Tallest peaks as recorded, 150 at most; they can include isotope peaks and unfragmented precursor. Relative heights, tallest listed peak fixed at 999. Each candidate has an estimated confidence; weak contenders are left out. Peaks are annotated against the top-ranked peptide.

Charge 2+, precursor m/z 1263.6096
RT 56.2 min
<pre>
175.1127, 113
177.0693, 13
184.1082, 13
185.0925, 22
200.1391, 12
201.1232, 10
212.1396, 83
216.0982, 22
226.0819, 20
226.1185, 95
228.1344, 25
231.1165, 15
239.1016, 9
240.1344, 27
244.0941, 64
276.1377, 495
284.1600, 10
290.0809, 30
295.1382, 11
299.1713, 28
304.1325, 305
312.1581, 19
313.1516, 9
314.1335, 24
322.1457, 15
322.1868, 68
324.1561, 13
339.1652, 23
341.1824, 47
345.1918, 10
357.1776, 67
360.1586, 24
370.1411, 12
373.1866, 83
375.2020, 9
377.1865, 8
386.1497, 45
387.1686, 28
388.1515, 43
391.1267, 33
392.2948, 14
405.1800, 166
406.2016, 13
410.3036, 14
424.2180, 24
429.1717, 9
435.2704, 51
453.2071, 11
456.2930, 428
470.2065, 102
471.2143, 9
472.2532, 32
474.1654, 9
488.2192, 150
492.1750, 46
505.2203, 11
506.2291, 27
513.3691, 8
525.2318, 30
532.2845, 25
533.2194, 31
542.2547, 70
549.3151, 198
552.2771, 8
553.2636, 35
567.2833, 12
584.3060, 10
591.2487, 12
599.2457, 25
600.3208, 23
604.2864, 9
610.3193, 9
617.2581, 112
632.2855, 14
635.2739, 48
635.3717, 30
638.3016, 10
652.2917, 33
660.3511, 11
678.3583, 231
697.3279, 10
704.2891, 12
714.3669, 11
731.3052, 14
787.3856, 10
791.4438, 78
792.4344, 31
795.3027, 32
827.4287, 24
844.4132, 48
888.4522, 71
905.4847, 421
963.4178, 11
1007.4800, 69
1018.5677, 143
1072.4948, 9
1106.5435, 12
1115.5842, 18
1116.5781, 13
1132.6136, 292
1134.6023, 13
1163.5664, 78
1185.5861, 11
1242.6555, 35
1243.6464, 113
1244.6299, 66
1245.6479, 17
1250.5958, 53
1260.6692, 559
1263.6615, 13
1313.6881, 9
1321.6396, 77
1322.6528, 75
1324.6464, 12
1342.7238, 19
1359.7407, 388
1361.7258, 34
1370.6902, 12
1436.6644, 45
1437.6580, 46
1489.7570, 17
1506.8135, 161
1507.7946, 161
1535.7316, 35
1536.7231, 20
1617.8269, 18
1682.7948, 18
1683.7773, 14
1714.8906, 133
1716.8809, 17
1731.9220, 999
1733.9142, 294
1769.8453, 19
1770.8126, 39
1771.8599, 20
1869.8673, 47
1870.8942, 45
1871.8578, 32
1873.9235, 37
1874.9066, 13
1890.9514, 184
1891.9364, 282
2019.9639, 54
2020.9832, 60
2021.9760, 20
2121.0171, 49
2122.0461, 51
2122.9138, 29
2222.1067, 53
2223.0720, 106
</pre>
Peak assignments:
| m/z | ion |
|---|---|
| 322.1868 | y2 +FR |
| 435.2704 | y3 +L |
| 549.3151 | y4 +N |
| 678.3583 | y5 +E |
| 791.4438 | y6 +I |
| 905.4847 | y7 +N |
| 1018.5677 | y8 +I |
| 1132.6136 | y9 +N |
| 1260.6692 | y10 +Q |
| 1359.7407 | y11 +V |
| 1506.8135 | y12 +F |
| 1731.9220 | y14 +PQ |
| 1891.9364 | y15 +C(+57.02) |
| 2122.0461 | y17 +TE |
| 2223.0720 | y18 +T |
| 304.1325 | b2 +(+57.02)-M(+15.99)V |
| 405.1800 | b3 +T |
| 506.2291 | b4 +T |
| 635.2739 | b5 +E |
| 795.3027 | b6 +C(+57.02) |
| 532.2845 | y4-NH3 |
| 660.3511 | y5-H2O |
| 888.4522 | y7-NH3 |
| 1115.5842 | y9-NH3 |
| 1242.6555 | y10-H2O |
| 1243.6464 | y10-NH3 |
| 1342.7238 | y11-NH3 |
| 1617.8269 | y13-NH3 |
| 1714.8906 | y14-NH3 |
| 1873.9235 | y15-H2O |
| 240.1344 | b2-CH4SO |
| 341.1824 | b3-CH4SO |
| 387.1686 | b3-H2O |
| 488.2192 | b4-H2O |
| 617.2581 | b5-H2O |
| 731.3052 | b6-CH4SO |
| 177.0693 | a1 |
| 276.1377 | a2 |
| 377.1865 | a3 |
| 200.1391 | internal VQ-CO |
| 201.1232 | internal VT |
| 216.0982 | internal EN-CO |
| 226.0819 | internal EN-H2O |
| 226.1185 | internal PQ |
| 228.1344 | internal VQ |
| 244.0941 | internal EN |
| 290.0809 | internal EC(+57.02) |
| 339.1652 | internal NIE-H2O |
| 357.1776 | internal NIE |
| 373.1866 | internal PQF |
| 375.2020 | internal QFV |
| 386.1497 | internal C(+57.02)PQ |
| 391.1267 | internal TEC(+57.02) |
| 472.2532 | internal PQFV |
| 492.1750 | internal TTEC(+57.02) |
| 533.2194 | internal C(+57.02)PQF |
| 1116.5781 | y9-NH3 isotope |
Possible identities:
1. (+57.02)-M(+15.99)VTTEC(+57.02)PQFVQNINIENLFR (75%)
2. something unlisted (25%)
Neutral mass: 2525.205 Da

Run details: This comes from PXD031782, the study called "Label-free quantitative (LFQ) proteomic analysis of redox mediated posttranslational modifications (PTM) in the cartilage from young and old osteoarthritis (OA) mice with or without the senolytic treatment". Derived from Mus musculus. The digestion used trypsin. Note that the instrument was Q Exactive HF.